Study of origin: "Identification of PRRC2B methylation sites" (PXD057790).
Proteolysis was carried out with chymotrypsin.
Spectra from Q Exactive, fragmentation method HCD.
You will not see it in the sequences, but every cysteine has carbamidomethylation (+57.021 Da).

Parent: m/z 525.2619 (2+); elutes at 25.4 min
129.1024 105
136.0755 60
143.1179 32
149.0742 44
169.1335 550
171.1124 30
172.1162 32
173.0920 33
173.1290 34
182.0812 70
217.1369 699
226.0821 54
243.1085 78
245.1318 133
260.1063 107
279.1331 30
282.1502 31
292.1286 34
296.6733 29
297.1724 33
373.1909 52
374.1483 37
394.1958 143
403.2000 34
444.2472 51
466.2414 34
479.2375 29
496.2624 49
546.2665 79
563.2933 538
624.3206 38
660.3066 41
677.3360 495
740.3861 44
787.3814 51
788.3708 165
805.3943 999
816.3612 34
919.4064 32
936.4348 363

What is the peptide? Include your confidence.
IMQNPRQY, probability 0.99

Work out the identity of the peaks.
mz,ion
136.08,Y immonium
182.08,y(1)
217.14,a(2)
243.11,int(QN)
245.13,b(2)
260.11,int(MQ)
282.15,y(4)^2
292.13,y(2)-18
373.19,b(3)
374.15,int(MQN)
403.20,y(6)^2
466.24,y(3)
496.26,int(QNPR)
546.27,y(4)-17
563.29,y(4)
660.31,y(5)-17
677.34,y(5)
740.39,b(6)
788.37,y(6)-17
805.39,y(6)
919.41,y(7)-17
936.43,y(7)